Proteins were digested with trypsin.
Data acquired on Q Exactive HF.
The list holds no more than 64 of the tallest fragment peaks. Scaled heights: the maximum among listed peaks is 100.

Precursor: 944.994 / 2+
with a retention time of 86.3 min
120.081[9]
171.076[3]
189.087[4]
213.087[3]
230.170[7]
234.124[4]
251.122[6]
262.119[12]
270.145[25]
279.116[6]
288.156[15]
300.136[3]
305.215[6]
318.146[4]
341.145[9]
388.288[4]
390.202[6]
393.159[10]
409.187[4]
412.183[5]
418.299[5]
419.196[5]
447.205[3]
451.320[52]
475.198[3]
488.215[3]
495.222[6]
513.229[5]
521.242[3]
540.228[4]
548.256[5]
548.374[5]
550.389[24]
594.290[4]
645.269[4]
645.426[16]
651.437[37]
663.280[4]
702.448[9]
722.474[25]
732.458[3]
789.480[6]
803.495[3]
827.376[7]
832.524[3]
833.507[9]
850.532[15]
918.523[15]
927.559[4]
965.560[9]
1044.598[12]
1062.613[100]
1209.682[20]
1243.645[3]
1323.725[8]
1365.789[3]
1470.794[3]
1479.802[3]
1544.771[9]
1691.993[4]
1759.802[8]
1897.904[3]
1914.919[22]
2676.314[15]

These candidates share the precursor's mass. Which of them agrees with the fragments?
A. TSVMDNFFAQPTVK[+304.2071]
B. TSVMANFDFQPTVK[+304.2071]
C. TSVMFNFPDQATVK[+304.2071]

C, sequence TSVMFNFPDQATVK[+304.2071]. A count of matched b and y ions gives 7 for A, 7 for B and 14 for C.

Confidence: 99%
Peak annotations:
120.081	F immonium
171.076	b2-H2O
189.087	b2
213.087	internal PD
234.124	internal FN-CO
251.122	internal MF-CO
262.119	internal FN
270.145	b3-H2O
279.116	internal MF
288.156	b3
300.136	internal SVM-H2O
305.215	intact tag
318.146	internal SVM
341.145	internal PDQ
393.159	internal MFN
409.187	internal FNF
412.183	internal PDQA
419.196	b4
451.320	y1
488.215	internal FPDQ
513.229	internal PDQAT
540.228	internal MFNF
548.256	b5-H2O
550.389	y2
651.437	y3
663.280	b6-NH3
722.474	y4
827.376	b7
832.524	y5-H2O
833.507	y5-NH3
850.532	y5
965.560	y6
1044.598	y7-H2O
1062.613	y7
1209.682	y8
1323.725	y9
1470.794	y10